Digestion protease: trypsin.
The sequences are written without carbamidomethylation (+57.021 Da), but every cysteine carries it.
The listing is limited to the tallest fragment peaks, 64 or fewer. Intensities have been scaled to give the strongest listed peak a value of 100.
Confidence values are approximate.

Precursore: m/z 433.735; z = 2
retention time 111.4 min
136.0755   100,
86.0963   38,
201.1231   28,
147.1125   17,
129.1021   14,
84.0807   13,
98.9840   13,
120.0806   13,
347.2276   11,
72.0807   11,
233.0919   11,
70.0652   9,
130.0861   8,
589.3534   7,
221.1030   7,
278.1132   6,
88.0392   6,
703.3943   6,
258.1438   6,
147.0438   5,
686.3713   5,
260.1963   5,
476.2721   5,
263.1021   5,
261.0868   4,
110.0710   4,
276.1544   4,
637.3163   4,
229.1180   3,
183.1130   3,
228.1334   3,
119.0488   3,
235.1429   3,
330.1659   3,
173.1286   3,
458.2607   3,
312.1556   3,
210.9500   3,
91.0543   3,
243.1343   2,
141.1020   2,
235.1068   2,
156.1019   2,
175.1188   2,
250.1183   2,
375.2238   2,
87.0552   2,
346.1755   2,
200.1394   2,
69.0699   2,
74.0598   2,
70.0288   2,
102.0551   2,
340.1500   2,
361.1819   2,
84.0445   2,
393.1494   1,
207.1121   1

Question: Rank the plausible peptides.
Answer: YNLESLK
Certainty: firm

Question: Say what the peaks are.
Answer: 84.0445 -> imm E-H2O, 84.0807 -> imm K-NH3, 86.0963 -> imm L/I, 87.0552 -> imm N, 102.0551 -> imm E, 129.1021 -> y1-H2O+, 130.0861 -> y1-NH3+, 136.0755 -> imm Y, 147.1125 -> y1+, 173.1286 -> int(SL-CO), 183.1130 -> int(SL-H2O), 200.1394 -> int(NL-CO), 201.1231 -> int(SL), 228.1334 -> int(NL), 243.1343 -> int(LE), 250.1183 -> a2+, 260.1963 -> y2+, 261.0868 -> b2-NH3+, 278.1132 -> b2+, 312.1556 -> int(LES-H2O), 330.1659 -> int(LES), 347.2276 -> y3+, 458.2607 -> y4-H2O+, 476.2721 -> y4+, 589.3534 -> y5+, 686.3713 -> y6-NH3+, 703.3943 -> y6+

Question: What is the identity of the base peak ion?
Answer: The ion observed at m/z 136.0755 is imm Y. It represents the immonium ion of tyrosine.

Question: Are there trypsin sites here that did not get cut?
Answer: Missed cleavages: none.